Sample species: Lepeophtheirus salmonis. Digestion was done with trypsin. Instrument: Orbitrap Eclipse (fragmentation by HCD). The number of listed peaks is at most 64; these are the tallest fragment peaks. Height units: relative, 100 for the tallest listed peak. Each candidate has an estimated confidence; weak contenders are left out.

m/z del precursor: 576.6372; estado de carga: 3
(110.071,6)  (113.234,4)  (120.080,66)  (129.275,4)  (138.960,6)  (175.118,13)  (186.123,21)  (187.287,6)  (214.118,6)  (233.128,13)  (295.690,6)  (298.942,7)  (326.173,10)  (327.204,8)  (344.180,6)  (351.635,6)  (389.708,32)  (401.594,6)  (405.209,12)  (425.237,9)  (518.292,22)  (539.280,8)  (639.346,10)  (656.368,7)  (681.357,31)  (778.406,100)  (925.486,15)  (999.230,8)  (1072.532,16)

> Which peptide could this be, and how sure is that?
NVLETVFFPYLTER 0.99

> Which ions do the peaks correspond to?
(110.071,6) [?]  (113.234,4) [?]  (120.080,66) [imm F]  (129.275,4) [?]  (138.960,6) [?]  (175.118,13) [y1]  (186.123,21) [a2]  (187.287,6) [?]  (214.118,6) [b2]  (233.128,13) [?]  (295.690,6) [?]  (298.942,7) [?]  (326.173,10) [LET-18 internal]  (327.204,8) [b3]  (344.180,6) [LET internal]  (351.635,6) [?]  (389.708,32) [y6^2+]  (401.594,6) [?]  (405.209,12) [y3]  (425.237,9) [?]  (518.292,22) [y4]  (539.280,8) [b5-18]  (639.346,10) [?]  (656.368,7) [b6]  (681.357,31) [y5]  (778.406,100) [y6]  (925.486,15) [y7]  (999.230,8) [?]  (1072.532,16) [y8]

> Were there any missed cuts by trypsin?
No, none.